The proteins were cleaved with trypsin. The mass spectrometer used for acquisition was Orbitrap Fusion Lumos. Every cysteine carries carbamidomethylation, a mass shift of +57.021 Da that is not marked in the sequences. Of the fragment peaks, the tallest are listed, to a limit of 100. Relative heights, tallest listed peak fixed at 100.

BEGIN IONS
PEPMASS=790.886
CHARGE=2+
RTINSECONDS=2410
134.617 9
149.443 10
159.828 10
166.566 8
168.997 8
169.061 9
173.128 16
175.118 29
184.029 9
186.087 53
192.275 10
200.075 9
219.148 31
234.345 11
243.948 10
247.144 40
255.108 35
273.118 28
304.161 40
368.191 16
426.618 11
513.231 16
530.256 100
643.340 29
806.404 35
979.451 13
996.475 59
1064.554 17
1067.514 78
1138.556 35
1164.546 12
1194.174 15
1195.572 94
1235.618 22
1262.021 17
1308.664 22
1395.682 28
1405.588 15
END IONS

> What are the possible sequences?
GQSLGAAW[Trp->Kynurenin]YLPEER
How sure: fairly high
Other possibilities: none

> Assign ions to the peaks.
169.061 b2-NH3, 175.118 y1, 186.087 b2, 255.108 b3-H2O, 273.118 b3, 304.161 y2, 368.191 b4-H2O, 513.231 y4-NH3, 530.256 y4, 643.340 y5, 806.404 y6, 979.451 y7-NH3, 996.475 y7, 1067.514 y8, 1138.556 y9, 1195.572 y10, 1308.664 y11, 1395.682 y12

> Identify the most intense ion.
m/z 530.256 is identified as y4, representing the last 4 residues (PEER), charge 1+.

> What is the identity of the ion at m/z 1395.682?
m/z 1395.682 corresponds to y12, i.e. the last 12 residues (SLGAAWYLPEER), charge 1+.

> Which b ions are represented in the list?
b2 and b3.

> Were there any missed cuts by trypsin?
None were missed.